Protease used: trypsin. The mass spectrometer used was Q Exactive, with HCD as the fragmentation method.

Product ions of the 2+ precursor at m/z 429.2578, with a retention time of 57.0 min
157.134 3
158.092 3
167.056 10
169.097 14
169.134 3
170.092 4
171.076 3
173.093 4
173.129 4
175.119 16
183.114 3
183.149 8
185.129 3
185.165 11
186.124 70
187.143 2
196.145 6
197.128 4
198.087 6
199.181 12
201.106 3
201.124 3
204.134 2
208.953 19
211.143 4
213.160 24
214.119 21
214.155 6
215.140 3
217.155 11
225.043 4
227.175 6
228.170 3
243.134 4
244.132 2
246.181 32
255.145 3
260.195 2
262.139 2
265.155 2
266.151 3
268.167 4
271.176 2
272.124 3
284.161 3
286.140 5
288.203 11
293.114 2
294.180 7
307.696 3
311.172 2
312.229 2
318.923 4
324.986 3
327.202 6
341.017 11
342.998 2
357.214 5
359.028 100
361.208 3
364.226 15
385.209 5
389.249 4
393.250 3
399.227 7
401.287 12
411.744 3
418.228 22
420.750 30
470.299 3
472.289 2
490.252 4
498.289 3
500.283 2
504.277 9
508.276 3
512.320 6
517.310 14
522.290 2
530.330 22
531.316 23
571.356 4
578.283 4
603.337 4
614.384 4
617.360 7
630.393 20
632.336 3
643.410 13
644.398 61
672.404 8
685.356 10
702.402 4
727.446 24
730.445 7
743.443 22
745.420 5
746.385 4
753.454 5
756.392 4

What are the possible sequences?
* NVLIGDVK (99%)

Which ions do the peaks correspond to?
186.124: a2, 201.106: y4-NH3^2, 214.119: b2, 228.170: y2-H2O, 246.181: y2, 272.124: int. GDV, 286.140: int. IGD, 327.202: b3, 361.208: y3, 385.209: int. IGDV, 399.227: int. LIGD, 418.228: y4, 531.316: y5, 644.398: y6
Likely co-fragmented peptide: MPLQTLR, charge 2, m/z 429.75; its peaks: 175.119: y1, 288.203: y2, 389.249: y3, 517.310: y4, 630.393: y5, 727.446: y6